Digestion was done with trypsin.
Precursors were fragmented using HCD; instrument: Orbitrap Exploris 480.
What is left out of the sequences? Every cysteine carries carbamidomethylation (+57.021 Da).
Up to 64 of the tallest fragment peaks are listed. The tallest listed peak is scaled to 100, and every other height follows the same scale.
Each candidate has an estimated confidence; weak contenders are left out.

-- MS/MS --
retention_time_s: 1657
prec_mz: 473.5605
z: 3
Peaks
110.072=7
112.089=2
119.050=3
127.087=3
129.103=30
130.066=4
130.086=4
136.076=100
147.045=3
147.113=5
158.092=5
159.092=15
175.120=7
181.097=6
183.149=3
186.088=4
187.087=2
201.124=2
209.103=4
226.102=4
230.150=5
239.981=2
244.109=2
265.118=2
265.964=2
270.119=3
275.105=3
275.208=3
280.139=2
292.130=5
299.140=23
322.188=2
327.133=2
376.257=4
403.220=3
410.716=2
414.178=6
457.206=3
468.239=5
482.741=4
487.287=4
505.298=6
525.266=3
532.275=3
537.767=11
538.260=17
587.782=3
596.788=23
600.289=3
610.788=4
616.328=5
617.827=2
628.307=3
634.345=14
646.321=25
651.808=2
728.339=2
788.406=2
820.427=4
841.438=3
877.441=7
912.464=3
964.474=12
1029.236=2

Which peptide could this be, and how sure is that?
YYQSGWEETKK
Probability: 99%
Next best: n/a

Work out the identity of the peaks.
147.113 y1 +K; 275.208 y2 +K; 376.257 y3 +T; 505.298 y4 +E; 634.345 y5 +E; 820.427 y6 +W; 410.716 y6^2; 877.441 y7 +G; 964.474 y8 +S; 482.741 y8^2; 628.307 y10^2 +YQ; 327.133 b2 +YY; 129.103 y1-H2O; 130.086 y1-NH3; 487.287 y4-H2O; 616.328 y5-H2O; 537.767 y9-H2O^2; 538.260 y9-NH3^2; 299.140 a2; 230.150 TK internal; 244.109 GW internal; 292.130 YQ internal; 136.076 imm Y; 159.092 imm W

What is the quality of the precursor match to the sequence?
The calculated m/z is 473.5577, so the error is +5.8 ppm.

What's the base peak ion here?
m/z: 136.076 | Ion: imm Y | Description: the immonium ion of tyrosine

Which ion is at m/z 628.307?
It is y10^2 at m/z 628.307: the last 10 residues (YQSGWEETKK), charge 2+.